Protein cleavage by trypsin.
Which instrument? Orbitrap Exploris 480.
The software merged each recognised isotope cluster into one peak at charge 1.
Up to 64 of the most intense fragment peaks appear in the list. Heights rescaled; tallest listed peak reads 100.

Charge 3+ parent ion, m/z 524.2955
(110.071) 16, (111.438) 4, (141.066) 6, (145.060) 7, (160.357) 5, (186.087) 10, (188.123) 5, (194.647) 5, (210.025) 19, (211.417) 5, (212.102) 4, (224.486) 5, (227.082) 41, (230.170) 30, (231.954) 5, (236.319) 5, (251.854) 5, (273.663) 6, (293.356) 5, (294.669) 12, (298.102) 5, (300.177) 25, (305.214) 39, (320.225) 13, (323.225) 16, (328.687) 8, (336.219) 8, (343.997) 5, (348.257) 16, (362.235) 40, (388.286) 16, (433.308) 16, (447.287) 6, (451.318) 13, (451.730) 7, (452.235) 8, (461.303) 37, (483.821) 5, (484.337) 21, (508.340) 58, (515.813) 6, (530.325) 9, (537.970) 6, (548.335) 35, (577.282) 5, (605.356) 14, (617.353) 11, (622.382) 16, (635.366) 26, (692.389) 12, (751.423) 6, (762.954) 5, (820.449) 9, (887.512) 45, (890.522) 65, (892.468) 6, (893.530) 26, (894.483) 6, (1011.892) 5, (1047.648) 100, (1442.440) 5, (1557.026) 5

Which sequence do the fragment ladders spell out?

The neutral mass of the precursor (m/z 524.2955, 3+) is 1569.865 Da.

y series | from C-terminus | start H2O + H+ (19.018):
y1 451.318: +432.300 = K(+304.21)
y2 508.340: +57.022 = G
y3 622.382: +114.042 = N
y4 751.423: +129.041 = E
Between the last y ion and the whole peptide (MH+): 819.45 = an unread stretch

b series read N-terminus first; origin at a proton (1.007):
b1 362.235: +361.228 = G with the terminal +304.21
b2 461.303: +99.068 = V
b3 548.335: +87.032 = S
b4 635.366: +87.031 = S
b5 692.389: +57.023 = G
b6 820.449: +128.060 = Q

Result: [TMTpro]-GVSSGQENGK[TMTpro], 1569.861 Da (calculated).

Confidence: 0.99
Peak assignments: 451.32: y1 | 508.34: y2 | 622.38: y3 | 751.42: y4 | 362.24: b1 | 461.30: b2 | 548.34: b3 | 635.37: b4 | 692.39: b5 | 820.45: b6 | 605.36: y3-NH3 | 530.33: b3-H2O | 617.35: b4-H2O | 433.31: a2 | 305.21: whole tag